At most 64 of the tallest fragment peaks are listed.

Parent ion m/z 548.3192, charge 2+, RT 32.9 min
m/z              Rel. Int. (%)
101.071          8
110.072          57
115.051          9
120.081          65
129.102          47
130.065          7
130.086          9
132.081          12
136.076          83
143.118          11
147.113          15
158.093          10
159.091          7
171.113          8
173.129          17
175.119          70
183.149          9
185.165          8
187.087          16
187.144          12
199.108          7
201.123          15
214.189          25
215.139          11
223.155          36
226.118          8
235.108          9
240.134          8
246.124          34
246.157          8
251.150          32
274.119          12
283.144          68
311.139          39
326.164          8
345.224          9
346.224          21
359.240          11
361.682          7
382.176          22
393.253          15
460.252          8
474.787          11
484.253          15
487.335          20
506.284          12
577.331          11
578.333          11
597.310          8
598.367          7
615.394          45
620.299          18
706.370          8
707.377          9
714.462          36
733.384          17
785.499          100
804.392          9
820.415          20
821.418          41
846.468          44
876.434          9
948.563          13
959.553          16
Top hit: FYAVQKLAR
Assignment confidence: near certain, 99%
Modified residues: none; Elemental formula: C52H82N14O12; Explained intensity: 48%; Cleavages seen: 8 of 8; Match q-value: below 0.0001; Protein's organism: Homo sapiens; Precursor neutral mass: 1094.624 Da
What each peak is: y1+ = 175.119, y2+ = 246.157, y3+ = 359.240, y4+ = 487.335, y5+ = 615.394, y6+ = 714.462, y7+ = 785.499, y7++ = 393.253, y8+ = 948.563, y8++ = 474.787, b2+ = 311.139, b3+ = 382.176, y1-NH3+ = 158.093, y5-NH3+ = 598.367, a2+ = 283.144, internal AV-CO = 143.118, internal AV = 171.113, internal YA = 235.108, imm Q = 101.071, imm F = 120.081, imm Y = 136.076
Probably mixed in: HLLIGVSSDR [z=2] - b2+ = 251.150, y6+ = 620.299, y7+ = 733.384, y8+ = 846.468, y9+ = 959.553

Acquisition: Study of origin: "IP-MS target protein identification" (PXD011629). Experimental condition: material: SDS-PAGE gel band of immunoprecipitate; treatment: immunoprecipitation with monoclonal antibody; extract: antibody pull-down, in-gel digest. The proteins had been digested by trypsin. These are HCD spectra.